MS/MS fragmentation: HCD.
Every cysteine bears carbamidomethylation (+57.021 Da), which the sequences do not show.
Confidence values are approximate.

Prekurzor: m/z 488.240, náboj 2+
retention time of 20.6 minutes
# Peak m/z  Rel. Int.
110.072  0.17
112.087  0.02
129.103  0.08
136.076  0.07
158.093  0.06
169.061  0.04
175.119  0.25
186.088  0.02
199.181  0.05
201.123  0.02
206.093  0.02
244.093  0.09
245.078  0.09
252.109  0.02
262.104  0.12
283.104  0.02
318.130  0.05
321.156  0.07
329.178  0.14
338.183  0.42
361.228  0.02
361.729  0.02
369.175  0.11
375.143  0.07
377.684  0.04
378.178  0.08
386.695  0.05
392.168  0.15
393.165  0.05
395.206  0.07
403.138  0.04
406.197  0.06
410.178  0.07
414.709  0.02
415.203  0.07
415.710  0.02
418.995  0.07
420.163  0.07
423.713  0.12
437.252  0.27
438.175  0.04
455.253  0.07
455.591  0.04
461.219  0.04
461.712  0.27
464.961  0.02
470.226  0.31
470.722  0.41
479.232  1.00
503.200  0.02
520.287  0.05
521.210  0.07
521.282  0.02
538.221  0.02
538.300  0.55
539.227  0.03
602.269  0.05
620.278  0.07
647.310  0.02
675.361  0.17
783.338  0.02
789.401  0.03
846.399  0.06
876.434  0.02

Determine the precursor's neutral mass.
974.465 Da = 2 × (m/z − 1.00728).

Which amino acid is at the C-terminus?
The residue is arginine (R).

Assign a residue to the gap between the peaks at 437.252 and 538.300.
Observed difference: 101.048. Matching residue: threonine (T). Residue mass: 101.048.

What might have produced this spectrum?
1. EGNHTVYR (very high, 99%)

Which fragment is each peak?
175.119 is y1, 338.183 is y2, 437.252 is y3, 538.300 is y4, 675.361 is y5, 789.401 is y6, 395.206 is y6(2+), 423.713 is y7(2+), 438.175 is b4, 539.227 is b5, 158.093 is y1-17, 321.156 is y2-17, 520.287 is y4-18, 329.178 is y5-18(2+), 386.695 is y6-17(2+), 414.709 is y7-18(2+), 415.203 is y7-17(2+), 169.061 is b2-18, 283.104 is b3-18, 420.163 is b4-18, 521.210 is b5-18, 620.278 is b6-18, 783.338 is b7-18, 410.178 is a4, 479.232 is prec-18(2+), 201.123 is int TV, 252.109 is int NH, 110.072 is H immonium, 112.087 is R-17 immonium, 136.076 is Y immonium

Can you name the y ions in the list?
y1, y2, y3, y4, y5, y6 and y7.

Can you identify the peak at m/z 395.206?
m/z 395.206 is due to y6(2+), that is, the last 6 residues (NHTVYR), charge 2+.

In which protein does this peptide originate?
Cytohesin-1 (CYTH1, Q15438), residues 349 to 356.

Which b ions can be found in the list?
b4 and b5.